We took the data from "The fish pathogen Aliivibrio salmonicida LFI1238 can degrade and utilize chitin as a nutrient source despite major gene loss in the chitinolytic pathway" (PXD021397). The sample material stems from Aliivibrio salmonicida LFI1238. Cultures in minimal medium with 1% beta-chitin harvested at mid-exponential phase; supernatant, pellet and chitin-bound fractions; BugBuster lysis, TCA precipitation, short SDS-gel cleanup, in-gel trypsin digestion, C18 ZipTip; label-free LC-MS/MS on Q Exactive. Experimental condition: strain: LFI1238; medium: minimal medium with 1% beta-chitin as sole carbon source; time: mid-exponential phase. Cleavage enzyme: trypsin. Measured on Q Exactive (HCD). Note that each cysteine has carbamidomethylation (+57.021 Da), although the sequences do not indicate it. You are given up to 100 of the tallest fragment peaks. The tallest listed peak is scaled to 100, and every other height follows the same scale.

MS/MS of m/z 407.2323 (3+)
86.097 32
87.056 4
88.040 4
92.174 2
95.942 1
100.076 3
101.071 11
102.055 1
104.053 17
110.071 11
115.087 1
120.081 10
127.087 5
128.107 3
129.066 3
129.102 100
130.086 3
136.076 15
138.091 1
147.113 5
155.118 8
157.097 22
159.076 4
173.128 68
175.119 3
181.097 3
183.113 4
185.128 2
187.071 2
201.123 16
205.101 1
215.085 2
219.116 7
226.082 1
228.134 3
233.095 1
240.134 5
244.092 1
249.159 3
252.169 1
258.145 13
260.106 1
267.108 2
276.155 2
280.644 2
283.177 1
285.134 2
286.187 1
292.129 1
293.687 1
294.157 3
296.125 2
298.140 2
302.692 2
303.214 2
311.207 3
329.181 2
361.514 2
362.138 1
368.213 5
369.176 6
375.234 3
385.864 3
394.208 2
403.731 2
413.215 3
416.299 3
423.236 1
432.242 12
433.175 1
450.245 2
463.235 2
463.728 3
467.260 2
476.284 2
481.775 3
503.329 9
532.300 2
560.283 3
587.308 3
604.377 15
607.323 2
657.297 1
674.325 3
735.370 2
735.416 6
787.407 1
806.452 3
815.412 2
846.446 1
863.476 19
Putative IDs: {"GVTVGAMTSLRK": "very high, 99%"}
Modifications: none | Calculated mass: 1218.6754 Da | Precursor error: -0.3 ppm | Backbone bonds with an ion: 10 of 11 | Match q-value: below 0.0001 | Protein match: Large ribosomal subunit protein uL10 (rplJ, B6ENR5) | Precursor neutral mass: 1218.675 Da
Fragment ions:
y1 147.113
y2 303.214
y3 416.299
y4 503.329
y4++ 252.169
y5 604.377
y5++ 302.692
y6 735.416
y6++ 368.213
y7 806.452
y7++ 403.731
y8 863.476
y8++ 432.242
y9++ 481.775
y10++ 532.300
b2 157.097
b3 258.145
y1-NH3 130.086
y2-NH3 286.187
y5-H2O++ 293.687
y8-NH3 846.446
y8-H2O++ 423.236
b3-H2O 240.134
b6-H2O 467.260
a2 129.102
internal GA-CO 101.071
internal GA 129.066
internal VT-CO 173.128
internal VT-H2O 183.113
internal VT 201.123
internal MT-CO 205.101
internal MT-H2O 215.085
internal VGA 228.134
internal MT 233.095
internal GAM 260.106
internal TVGA 329.181
L/I immonium 86.097
M immonium 104.053
Probable co-eluting peptide: M[Oxidation]VDALNFHEK (3+, m/z 407.20): y2 276.155, b3 362.138, y3 413.215, b4 433.175, y4 560.283, y5 674.325, y6 787.407